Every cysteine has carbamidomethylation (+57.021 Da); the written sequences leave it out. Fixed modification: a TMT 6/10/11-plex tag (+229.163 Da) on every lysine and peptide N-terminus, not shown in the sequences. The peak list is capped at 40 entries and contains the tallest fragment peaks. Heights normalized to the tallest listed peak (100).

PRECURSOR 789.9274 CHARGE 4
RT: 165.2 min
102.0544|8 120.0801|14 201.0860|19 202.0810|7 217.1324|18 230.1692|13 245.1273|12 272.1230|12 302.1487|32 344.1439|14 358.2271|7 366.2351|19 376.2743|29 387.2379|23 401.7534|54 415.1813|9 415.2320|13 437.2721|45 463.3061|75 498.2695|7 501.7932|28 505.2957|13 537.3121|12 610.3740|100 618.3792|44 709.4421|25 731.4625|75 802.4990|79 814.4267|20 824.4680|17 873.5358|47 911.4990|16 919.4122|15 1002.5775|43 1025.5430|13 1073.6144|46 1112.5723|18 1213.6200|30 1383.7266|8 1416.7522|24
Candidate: QFLLAAEAIDDIPFGITSNSDVFSK (prob. 99%)
Modifications: only the fixed ones
Chemical formula: C139[13C]8H228N30[15N]2O44
Theoretical neutral mass: 3155.6796 Da
Error: +0.3 ppm
Matched intensity: 82%
Taxon: Felis catus
Observed mass: 3155.680 Da
Residues the ladder does not order: I9-D11, P13-F14, G15-I16
Identified fragments: 610.3740 y3, 802.4990 b5, 463.3061 y2, 731.4625 b4, 873.5358 b6, 1073.6144 b8, 618.3792 b3, 1002.5775 b7, 302.1487 int. PFG, 1213.6200 y9, 376.2743 y1, 709.4421 y4, 1416.7522 b11, 814.4267 y13++, 201.0860 int. AE, 217.1324 int. PF-CO, 1112.5723 y8, 824.4680 y5, 911.4990 y6, 344.1439 int. IDD, 120.0801 Imm-F, 505.2957 b2, 1025.5430 y7, 415.2320 int. IPFG, 230.1692 intact tag, 272.1230 int. AAE, 245.1273 int. PF, 415.1813 int. AIDD, 1383.7266 y11, 102.0544 Imm-E, 358.2271 b1, 202.0810 int. SN

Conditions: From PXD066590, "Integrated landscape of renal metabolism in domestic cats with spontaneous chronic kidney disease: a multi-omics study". Material from Felis catus was analysed. Sample details: material: kidney cortex. Digested with trypsin. Which instrument? Orbitrap Fusion Lumos.